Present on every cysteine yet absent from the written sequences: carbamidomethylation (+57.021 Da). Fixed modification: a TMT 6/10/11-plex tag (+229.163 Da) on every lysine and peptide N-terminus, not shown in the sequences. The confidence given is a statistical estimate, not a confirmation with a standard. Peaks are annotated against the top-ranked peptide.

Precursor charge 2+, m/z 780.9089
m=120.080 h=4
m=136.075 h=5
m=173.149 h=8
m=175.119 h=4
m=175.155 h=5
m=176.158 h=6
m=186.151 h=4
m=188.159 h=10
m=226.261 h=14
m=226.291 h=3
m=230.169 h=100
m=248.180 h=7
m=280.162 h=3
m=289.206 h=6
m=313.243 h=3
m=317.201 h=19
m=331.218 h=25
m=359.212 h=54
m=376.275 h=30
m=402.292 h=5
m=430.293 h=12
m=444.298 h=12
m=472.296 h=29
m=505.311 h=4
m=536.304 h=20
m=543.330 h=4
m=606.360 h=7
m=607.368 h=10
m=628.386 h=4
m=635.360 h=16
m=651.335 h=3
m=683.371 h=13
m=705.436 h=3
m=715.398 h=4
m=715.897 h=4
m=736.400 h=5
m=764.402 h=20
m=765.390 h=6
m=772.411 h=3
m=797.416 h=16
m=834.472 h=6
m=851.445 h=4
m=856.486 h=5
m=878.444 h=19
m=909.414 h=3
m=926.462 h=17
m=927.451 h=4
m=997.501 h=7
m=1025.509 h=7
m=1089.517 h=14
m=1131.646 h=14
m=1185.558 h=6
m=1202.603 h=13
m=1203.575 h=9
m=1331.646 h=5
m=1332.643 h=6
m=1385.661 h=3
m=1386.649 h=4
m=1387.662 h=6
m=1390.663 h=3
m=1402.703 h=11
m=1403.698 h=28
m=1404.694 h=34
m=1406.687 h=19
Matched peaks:
120.080 F immonium
136.075 Y immonium
230.169 whole tag
331.218 a1
359.212 b1
376.275 y1
444.298 a2
472.296 b2
536.304 y2
607.368 a3
635.360 b3
683.371 y3
764.402 b4
797.416 y4
878.444 b5
926.462 y5
1025.509 b6
1089.517 y6
1202.603 y7
Possible sequences:
1. ELYENFCK: high, 99%
Elemental formula: C65[13C]8H111N13[15N]2O20S; From protein: Atlastin-3 (ATL3, Q6DD88); Position in protein: 423-430; Taxon: Homo sapiens; Observed mass: 1559.803 Da

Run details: Organism: Homo sapiens. The sample: strain: SaOS-2; material: osteosarcoma cells; tmt mix: MST4 overexpression and empty vector control, three replicates each. Protease for the digest: trypsin. MS instrument: Orbitrap Fusion | fragmentation: HCD.